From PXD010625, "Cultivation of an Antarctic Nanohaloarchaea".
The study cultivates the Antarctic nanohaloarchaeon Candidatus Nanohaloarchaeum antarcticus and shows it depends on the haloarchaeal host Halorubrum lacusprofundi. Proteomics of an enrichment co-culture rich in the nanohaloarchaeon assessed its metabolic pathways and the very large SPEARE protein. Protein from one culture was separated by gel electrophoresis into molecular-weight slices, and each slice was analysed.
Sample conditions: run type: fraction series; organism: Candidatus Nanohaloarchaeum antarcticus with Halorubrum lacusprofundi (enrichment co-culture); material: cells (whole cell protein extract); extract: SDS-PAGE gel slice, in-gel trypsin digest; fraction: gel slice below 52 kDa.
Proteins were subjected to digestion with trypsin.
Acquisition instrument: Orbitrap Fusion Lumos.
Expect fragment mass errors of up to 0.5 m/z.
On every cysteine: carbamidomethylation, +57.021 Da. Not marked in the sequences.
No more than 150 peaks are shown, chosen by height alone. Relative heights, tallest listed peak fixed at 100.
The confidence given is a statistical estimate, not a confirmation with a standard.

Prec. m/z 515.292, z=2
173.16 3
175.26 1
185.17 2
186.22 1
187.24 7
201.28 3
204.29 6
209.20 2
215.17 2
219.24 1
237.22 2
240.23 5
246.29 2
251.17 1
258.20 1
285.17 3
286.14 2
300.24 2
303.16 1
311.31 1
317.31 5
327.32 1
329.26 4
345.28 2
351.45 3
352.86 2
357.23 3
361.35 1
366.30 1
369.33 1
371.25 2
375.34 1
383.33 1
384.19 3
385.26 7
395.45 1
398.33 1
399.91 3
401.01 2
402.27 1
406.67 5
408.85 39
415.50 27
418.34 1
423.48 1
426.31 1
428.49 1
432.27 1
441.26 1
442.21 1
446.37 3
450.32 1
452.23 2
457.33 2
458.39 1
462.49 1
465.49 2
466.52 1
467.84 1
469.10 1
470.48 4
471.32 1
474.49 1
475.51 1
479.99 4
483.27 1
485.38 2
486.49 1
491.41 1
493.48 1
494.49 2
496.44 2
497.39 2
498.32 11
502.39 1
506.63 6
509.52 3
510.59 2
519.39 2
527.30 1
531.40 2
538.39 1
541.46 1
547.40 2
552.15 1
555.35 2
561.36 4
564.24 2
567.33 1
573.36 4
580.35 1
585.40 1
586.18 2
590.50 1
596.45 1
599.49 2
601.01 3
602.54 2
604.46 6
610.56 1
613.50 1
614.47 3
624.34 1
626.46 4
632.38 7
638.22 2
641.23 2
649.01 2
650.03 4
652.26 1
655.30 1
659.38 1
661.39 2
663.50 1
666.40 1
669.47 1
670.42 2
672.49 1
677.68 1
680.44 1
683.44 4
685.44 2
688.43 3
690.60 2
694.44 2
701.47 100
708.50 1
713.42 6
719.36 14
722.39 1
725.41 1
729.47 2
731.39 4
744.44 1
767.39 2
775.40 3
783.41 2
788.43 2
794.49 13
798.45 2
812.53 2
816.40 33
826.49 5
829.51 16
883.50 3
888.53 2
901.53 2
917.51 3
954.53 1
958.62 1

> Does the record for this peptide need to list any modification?
No modification to report.

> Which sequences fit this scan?
AEKPGMVIGK
Estimated confidence: 99%
Competing matches: -

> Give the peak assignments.
y2 = 204.29; y3 = 317.31; y6 = 604.46; y7 = 701.47; y8 = 829.51; y8++ = 415.50; b2 = 201.28; b3 = 329.26; b6 = 614.47; b7 = 713.42; b8 = 826.49; b9 = 883.50; y2-NH3 = 187.24; y7-H2O = 683.44; a2 = 173.16; a7 = 685.44

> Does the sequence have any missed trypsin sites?
No.

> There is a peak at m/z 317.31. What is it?
m/z 317.31 represents y3, namely the last 3 residues (IGK), charge 1+.